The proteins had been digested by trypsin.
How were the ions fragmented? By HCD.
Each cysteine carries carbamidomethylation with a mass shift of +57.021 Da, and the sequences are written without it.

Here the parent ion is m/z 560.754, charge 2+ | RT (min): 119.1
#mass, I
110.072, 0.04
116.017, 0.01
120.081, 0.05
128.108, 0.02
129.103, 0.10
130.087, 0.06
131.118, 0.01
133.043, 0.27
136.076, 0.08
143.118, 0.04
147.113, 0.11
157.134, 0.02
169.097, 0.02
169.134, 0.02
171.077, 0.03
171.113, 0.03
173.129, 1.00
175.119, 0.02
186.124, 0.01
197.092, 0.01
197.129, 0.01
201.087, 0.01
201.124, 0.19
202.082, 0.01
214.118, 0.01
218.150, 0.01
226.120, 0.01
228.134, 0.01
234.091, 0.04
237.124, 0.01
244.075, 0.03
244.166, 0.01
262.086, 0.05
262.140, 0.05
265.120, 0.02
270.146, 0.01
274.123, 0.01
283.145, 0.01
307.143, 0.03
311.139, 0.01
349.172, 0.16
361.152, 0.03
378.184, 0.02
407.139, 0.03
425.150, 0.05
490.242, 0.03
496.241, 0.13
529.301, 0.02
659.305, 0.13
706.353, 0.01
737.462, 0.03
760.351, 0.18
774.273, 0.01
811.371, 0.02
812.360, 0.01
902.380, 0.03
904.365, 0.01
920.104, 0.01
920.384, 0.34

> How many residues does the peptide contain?
Residue count: 9.

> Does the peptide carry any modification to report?
No.

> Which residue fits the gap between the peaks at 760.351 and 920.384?
A residue mass of 160.031, that of cysteine (C) with carbamidomethylation, matches the observed gap of 160.033.

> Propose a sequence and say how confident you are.
SLCTYFSDK (high)

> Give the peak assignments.
mz,ion
120.081,immonium F
129.103,y1-H2O+
130.087,y1-NH3+
133.043,immonium C(cam)
136.076,immonium Y
147.113,y1+
173.129,a2+
201.124,b2+
234.091,int(CT-CO)
237.124,int(TY-CO)
244.075,int(CT-H2O)
262.086,int(CT)
262.140,y2+
265.120,int(TY)
274.123,int(LC)
283.145,int(YF-CO)
311.139,int(YF)
349.172,y3+
361.152,b3+
407.139,int(CTY-H2O)
425.150,int(CTY)
496.241,y4+
659.305,y5+
760.351,y6+
902.380,y7-H2O+
920.384,y7+

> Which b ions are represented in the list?
b2 and b3.

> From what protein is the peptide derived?
Zinc finger ZZ-type and EF-hand domain-containing protein 1 (ZZEF1, O43149), residues 899 to 907.